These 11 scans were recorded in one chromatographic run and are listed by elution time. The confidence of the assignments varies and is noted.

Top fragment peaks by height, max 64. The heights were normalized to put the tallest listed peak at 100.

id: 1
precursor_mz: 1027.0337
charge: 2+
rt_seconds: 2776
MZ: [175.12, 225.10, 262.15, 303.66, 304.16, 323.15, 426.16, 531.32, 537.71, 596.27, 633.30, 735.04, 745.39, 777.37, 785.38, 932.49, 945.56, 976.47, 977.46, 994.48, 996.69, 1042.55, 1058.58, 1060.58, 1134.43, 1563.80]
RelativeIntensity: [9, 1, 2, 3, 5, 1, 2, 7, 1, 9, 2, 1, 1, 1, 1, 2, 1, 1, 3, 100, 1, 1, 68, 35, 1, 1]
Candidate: unassigned

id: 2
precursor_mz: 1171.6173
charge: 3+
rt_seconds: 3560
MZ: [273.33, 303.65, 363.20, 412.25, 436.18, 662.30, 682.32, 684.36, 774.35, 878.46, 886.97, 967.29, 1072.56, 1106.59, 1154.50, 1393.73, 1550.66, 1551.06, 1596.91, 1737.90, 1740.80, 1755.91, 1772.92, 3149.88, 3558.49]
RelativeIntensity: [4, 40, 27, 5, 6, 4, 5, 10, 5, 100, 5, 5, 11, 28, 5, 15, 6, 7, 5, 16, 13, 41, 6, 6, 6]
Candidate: no peptide assigned

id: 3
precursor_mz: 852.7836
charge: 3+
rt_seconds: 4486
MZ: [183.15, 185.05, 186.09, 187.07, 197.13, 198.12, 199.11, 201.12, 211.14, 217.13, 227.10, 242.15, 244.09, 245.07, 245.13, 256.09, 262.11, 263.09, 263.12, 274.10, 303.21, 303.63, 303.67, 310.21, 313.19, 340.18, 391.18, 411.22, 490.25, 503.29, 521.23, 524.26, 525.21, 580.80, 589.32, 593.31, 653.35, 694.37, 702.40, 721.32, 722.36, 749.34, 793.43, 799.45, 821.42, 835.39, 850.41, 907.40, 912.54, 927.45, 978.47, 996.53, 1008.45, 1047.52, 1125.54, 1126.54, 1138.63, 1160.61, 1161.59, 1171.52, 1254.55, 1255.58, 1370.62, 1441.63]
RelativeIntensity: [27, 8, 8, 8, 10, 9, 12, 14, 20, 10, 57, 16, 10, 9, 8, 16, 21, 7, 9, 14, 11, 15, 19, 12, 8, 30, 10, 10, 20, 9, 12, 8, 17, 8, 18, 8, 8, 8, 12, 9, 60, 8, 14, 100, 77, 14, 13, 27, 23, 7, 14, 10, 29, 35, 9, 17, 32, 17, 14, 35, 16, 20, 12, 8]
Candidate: GAADVEKVEEKSAIDLTPIVVEDK with an M+1 precursor (0.60); else anything else (0.40)
Fragment annotation:
391.18: y3
490.25: y4
589.32: y5
702.40: y6
799.45: y7

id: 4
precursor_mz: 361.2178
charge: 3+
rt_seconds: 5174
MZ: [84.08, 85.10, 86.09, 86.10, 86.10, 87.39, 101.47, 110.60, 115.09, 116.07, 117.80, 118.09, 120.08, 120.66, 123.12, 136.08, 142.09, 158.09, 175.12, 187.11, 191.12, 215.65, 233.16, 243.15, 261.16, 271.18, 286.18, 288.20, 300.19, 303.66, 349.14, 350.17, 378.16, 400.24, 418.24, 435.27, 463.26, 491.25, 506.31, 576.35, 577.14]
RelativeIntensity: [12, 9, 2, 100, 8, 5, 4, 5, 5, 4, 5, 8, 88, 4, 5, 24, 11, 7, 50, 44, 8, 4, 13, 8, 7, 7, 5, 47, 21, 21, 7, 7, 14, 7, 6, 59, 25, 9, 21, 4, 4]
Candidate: LK(cm)YLAFLR (0.75); else anything else (0.25)
Fragment annotation:
175.12: y1
288.20: y2
435.27: y3
506.31: y4
300.19: b2
463.26: b3
158.09: y1-17
271.18: y2-17
418.24: y3-17
142.09: b2-17^2+
233.16: FL-28 internal
261.16: FL internal
350.17: K(cm)Y internal
86.10: imm L/I
120.08: imm F
136.08: imm Y

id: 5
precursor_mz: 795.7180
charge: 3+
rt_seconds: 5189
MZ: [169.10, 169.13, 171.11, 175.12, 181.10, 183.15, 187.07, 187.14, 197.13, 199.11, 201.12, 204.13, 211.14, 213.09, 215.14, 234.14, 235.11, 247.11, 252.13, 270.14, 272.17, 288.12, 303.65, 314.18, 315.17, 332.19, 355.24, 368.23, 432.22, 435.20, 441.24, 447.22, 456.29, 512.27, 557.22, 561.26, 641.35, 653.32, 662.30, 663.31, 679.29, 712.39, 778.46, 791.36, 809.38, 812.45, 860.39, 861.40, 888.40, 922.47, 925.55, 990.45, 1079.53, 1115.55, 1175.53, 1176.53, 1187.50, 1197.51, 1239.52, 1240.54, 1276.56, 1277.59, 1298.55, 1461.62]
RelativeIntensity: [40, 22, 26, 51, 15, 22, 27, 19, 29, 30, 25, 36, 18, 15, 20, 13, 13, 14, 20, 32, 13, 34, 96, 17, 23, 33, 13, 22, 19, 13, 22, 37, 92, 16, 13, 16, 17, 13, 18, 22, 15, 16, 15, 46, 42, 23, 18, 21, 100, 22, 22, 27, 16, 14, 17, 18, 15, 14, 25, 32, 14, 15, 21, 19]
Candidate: APTIETVVLYTGETPSEQDQGK with a sodium ion in place of a proton (+21.982 Da) (unlocalised) (0.90)
Fragment annotation:
204.13: y2
332.19: y3
447.22: y4
791.36: y7
888.40: y8
1197.51: y11
1298.55: y12
1461.62: y13
169.10: b2
270.14: b3
512.27: b5
712.39: b7
315.17: y3-17
252.13: b3-18
441.24: PTIE internal
557.22: PSEQD internal
641.35: PTIETV internal

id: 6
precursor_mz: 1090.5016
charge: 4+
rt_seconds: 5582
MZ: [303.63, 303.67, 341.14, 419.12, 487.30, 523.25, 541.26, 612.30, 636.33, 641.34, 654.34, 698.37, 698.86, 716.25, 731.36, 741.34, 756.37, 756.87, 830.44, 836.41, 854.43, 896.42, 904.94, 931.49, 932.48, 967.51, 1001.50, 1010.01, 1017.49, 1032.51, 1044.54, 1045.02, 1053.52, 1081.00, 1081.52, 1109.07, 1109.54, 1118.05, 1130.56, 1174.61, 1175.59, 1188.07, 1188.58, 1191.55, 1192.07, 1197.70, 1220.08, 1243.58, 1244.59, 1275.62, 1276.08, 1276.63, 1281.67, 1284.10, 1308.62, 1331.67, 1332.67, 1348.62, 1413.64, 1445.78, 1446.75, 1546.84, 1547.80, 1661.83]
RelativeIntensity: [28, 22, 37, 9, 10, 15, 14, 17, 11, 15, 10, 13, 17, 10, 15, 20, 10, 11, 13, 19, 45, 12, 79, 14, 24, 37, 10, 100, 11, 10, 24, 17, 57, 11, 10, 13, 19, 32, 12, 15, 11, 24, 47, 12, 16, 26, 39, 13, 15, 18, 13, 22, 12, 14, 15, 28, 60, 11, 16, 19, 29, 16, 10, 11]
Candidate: IPQDSIAEIYNQC(cam)EEQGM(ox)ESPLPAEDDNAIREHLC(cam)IR with an M+2 precursor (0.85); else anything else (0.15)
Modified residues: carbamidomethylation on C13, oxidation on M18 and carbamidomethylation on C35 | Formula: C181H286N52O67S3 | Theoretical neutral mass: 4355.9733 Da | Order not shown by the fragments: I1-S5, A7-E8, N11-E14, P21-L22, P23-E25, N28-E32, H33-R37
Fragment annotation:
698.37: y5
1281.67: y10
641.34: y10^2+
698.86: y11^2+
756.37: y12^2+
904.94: y15^2+
1010.01: y17^2+
1053.52: y18^2+
1118.05: y19^2+
1191.55: y20^2+
1220.08: y21^2+
1284.10: y22^2+
1348.62: y23^2+
541.26: b5
654.34: b6
854.43: b8
967.51: b9
1130.56: b10
896.42: y15-17^2+
1001.50: y17-17^2+
1045.02: y18-17^2+
1109.54: y19-17^2+
1188.07: y21-64^2+
523.25: b5-18
636.33: b6-18
836.41: b8-18
341.14: PQD internal
419.12: C(cam)EE internal
612.30: PQDSIA internal
756.87: y12^2+ iso1
1188.58: y21-64^2+ iso1

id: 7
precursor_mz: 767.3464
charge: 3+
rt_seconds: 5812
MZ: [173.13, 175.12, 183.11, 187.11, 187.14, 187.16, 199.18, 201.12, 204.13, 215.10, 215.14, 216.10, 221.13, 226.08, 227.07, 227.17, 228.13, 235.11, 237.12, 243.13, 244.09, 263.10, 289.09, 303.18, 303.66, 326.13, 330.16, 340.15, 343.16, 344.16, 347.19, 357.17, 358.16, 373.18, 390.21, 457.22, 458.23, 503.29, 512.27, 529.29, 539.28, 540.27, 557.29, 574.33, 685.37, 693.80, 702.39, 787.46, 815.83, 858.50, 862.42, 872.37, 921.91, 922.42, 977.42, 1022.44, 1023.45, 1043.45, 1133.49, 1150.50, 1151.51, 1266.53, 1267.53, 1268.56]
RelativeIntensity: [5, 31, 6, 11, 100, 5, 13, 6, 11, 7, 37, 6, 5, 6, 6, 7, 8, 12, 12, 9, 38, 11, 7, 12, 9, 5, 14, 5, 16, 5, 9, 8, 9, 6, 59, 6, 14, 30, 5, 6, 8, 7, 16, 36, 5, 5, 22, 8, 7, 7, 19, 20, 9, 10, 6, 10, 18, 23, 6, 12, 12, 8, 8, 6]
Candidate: TLDQVLEDVDQC(cam)C(cam)QALSQR, carrying a sodium ion in place of a proton (+21.982 Da) at an undetermined site (0.90)
Fragment annotation:
175.12: y1
303.18: y2
390.21: y3
503.29: y4
574.33: y5
702.39: y6
862.42: y7
1022.44: y8
693.80: y11^2+
815.83: y13^2+
872.37: y14^2+
921.91: y15^2+
1043.45: y17^2+
215.14: b2
330.16: b3
458.23: b4
557.29: b5
373.18: y3-17
685.37: y6-17
977.42: y16-17^2+
539.28: b5-18
540.27: b5-17
1133.49: b10-17
187.14: a2
529.29: a5
173.13: LS-28 internal
183.11: LS-18 internal
187.11: DV-28 internal
201.12: LS internal
215.10: DV internal
216.10: SQ internal
228.13: QV internal
243.13: LE internal
244.09: DQ internal
289.09: QC(cam) internal
340.15: LED-18 internal
343.16: DQV internal
357.17: LDQ internal
358.16: LED internal
457.22: VLED internal

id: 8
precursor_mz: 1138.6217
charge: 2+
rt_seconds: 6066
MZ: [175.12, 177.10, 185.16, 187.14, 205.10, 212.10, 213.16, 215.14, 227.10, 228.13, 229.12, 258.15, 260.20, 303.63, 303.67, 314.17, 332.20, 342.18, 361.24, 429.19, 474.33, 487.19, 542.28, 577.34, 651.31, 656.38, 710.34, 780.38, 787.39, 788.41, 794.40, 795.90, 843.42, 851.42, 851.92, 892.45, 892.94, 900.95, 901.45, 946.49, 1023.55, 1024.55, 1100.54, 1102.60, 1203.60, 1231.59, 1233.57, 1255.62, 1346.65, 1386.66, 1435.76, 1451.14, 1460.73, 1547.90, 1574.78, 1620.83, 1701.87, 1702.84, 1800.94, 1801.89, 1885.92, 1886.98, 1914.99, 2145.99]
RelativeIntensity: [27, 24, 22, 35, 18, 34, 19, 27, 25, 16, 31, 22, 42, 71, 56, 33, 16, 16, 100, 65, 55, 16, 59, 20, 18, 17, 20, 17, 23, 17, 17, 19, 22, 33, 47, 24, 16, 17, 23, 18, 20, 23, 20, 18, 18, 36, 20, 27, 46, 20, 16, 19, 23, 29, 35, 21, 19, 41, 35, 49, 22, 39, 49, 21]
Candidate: LDAELIQYREDLN(deam)QVITIK with an M+1 precursor (0.45); else LDAELIQYREDLNQVITIK with an M+2 precursor (0.20); else LDAELIQYREDLNQ(deam)VITIK with an M+1 precursor (0.20)
A deamidated peptide is hard to tell from a heavier isotope of the unmodified one.
Fragment annotation, taking the likeliest candidate:
260.20: y2
361.24: y3
474.33: y4
1620.83: y13
229.12: b2
429.19: b4
542.28: b5
946.49: b8
1102.60: b9
1346.65: b11
1574.78: b13
1702.84: b14
851.92: b14^2+
1801.89: b15
901.45: b15^2+
1914.99: b16
656.38: y11-18^2+
892.45: b15-18^2+
892.94: b15-17^2+
1886.98: a16
185.16: VI-28 internal
187.14: IT-28 internal
213.16: VI internal
215.14: IT internal
228.13: QV internal
314.17: AEL internal

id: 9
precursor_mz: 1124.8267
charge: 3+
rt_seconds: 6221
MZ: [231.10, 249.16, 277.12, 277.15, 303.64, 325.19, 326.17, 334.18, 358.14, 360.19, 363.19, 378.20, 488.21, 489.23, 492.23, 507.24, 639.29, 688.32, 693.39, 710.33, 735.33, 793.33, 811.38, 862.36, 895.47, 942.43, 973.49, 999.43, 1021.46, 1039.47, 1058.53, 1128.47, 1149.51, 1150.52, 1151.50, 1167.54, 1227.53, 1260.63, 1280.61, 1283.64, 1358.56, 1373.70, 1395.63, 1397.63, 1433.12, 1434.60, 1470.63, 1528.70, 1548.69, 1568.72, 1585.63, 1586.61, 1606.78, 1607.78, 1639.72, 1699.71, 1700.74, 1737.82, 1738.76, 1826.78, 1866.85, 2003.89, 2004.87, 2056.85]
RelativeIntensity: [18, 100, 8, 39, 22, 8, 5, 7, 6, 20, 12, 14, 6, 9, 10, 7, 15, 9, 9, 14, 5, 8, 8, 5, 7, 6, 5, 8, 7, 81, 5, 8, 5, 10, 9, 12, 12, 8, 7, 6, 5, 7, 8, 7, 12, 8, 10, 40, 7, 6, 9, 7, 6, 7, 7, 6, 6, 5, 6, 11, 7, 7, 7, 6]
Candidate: YITEPEMVFEEHEVNEDIQPMTAFESEK with an M+1 precursor (0.45); else YITEPEMVFEEHEVN(deam)EDIQPMTAFESEK (0.40); else anything else (0.15)
A deamidated peptide is hard to tell from a heavier isotope of the unmodified one.
Fragment annotation, taking the likeliest candidate:
363.19: y3
492.23: y4
639.29: y5
710.33: y6
811.38: y7
942.43: y8
1039.47: y9
1167.54: y10
1280.61: y11
1395.63: y12
1737.82: y15
1866.85: y16
2003.89: y17
1433.12: y24^2+
277.15: b2
378.20: b3
507.24: b4
1548.69: b26^2+
1021.46: y9-18
1149.51: y10-18
1150.52: y10-17
360.19: b3-18
489.23: b4-18
249.16: a2
231.10: TE internal
358.14: PEM internal

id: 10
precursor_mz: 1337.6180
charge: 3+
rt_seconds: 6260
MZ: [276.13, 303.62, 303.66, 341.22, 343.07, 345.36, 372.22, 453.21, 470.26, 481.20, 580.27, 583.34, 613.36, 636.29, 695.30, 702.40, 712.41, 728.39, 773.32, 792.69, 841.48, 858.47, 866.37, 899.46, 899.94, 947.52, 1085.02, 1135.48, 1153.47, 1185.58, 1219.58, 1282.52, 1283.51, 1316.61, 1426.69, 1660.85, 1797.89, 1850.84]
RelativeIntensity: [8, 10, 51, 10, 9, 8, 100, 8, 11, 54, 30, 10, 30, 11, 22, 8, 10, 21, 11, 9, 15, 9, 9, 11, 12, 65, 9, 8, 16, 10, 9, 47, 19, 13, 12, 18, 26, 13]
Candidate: unassigned

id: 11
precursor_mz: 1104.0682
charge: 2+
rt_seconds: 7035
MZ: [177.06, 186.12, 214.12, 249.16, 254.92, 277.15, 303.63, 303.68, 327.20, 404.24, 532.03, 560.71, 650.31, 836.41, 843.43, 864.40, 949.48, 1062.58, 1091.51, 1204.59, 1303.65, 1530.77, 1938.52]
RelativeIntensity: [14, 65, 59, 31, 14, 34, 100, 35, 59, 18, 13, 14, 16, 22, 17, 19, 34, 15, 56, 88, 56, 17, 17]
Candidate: IYLTADNLVLNLQD(-h2o)ESFTR (0.25); else IYLTADNLVLNLQDES(-h2o)FTR (0.05); else anything else (0.70)
Positional isomers that this scan does not fully resolve.
Fragment annotation, taking the likeliest candidate:
1091.51: y9
1204.59: y10
1303.65: y11
1530.77: y13
277.15: b2
249.16: a2
327.20: NLV internal

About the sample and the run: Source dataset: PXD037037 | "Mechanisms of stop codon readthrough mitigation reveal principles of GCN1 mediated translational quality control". The study covers Caenorhabditis elegans and Homo sapiens. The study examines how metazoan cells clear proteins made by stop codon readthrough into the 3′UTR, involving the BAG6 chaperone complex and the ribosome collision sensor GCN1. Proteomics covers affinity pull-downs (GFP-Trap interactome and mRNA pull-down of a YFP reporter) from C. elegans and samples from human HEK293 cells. The proteins underwent trypsin digestion. Run on Q Exactive HF, fragmented with HCD.